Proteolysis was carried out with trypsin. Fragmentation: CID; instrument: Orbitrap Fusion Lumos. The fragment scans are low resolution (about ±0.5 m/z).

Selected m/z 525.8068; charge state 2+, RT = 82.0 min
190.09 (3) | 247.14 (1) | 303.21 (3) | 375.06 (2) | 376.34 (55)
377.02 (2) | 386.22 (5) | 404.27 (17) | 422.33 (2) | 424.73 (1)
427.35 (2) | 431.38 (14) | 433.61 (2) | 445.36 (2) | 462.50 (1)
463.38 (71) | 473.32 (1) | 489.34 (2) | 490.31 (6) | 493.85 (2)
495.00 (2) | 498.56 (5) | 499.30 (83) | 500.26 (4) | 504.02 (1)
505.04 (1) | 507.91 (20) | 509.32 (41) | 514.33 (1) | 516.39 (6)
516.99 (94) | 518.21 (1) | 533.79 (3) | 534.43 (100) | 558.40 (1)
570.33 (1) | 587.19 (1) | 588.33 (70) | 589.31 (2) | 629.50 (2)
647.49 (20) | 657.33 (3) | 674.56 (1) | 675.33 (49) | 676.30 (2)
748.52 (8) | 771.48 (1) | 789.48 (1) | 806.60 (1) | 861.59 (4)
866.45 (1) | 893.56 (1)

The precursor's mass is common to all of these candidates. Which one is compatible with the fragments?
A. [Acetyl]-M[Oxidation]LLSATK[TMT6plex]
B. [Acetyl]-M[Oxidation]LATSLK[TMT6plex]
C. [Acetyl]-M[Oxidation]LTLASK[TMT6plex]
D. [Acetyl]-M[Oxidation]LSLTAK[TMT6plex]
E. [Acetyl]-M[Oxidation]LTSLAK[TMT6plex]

Candidate C. The b and y ions that match come to 8 for A, 9 for B, 14 for C, 8 for D and 10 for E.

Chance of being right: 99%
Marked peaks: b1 (190.09), b2 (303.21), y5++ (375.06), y1 (376.34), b3-H2O (386.22), b3 (404.27), y6++ (431.38), y2 (463.38), b4-H2O (499.30), b4-H2O 13C (500.26), y3-H2O (516.39), p-H2O++ (516.99), y3 (534.43), b5 (588.33), b5 13C (589.31), y4 (647.49), b6-H2O (657.33), b6 (675.33), b6 13C (676.30), y5 (748.52), y6 (861.59)